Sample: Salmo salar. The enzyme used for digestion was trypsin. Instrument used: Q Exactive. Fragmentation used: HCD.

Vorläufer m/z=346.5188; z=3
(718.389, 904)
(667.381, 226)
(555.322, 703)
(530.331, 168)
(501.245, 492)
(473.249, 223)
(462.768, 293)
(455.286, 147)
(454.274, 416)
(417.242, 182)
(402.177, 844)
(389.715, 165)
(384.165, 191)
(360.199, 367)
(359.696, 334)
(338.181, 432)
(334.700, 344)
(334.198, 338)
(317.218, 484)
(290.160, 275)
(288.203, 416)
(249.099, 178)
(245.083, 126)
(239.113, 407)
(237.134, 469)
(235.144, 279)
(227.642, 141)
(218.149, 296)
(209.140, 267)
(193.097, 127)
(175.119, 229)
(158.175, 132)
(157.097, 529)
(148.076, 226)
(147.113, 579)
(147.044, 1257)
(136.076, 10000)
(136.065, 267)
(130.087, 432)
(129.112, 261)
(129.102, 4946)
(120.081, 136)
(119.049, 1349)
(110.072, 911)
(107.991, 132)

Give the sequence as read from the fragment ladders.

In neutral form, the 3+ precursor at m/z 346.5188 has a mass of 1036.535 Da.

y ladder, read from the C-terminal end, beginning with water plus a proton (19.018):
y1 147.113: +128.095 = K
y2 218.149: +71.036 = A
y3 317.218: +99.069 = V
y4 454.274: +137.056 = H
y5 555.322: +101.048 = T
y6 718.389: +163.067 = Y
The gap from the last y ion to the whole peptide (MH+) is 319.15, which corresponds to a gap consistent with R + Y

The steps fix <gap 319.15>YTHVAK, where a mass stands for residues that they leave open.

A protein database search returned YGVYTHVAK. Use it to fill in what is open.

- YGV: calculated 319.153, observed 319.15
Peptide mass: 1036.534 Da (calculated).

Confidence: 99%
Labelled peaks: [(110.072, "Imm-H"), (129.102, "y1-H2O"), (130.087, "y1-NH3"), (136.076, "Imm-Y"), (147.113, "y1"), (157.097, "internal GV"), (193.097, "a2"), (209.140, "internal HV-CO"), (218.149, "y2"), (227.642, "y4++"), (237.134, "internal HV"), (239.113, "internal TH"), (317.218, "y3"), (338.181, "internal THV"), (359.696, "y6++"), (384.165, "internal YTH-H2O"), (402.177, "internal YTH"), (454.274, "y4"), (501.245, "internal VYTH"), (555.322, "y5"), (718.389, "y6")]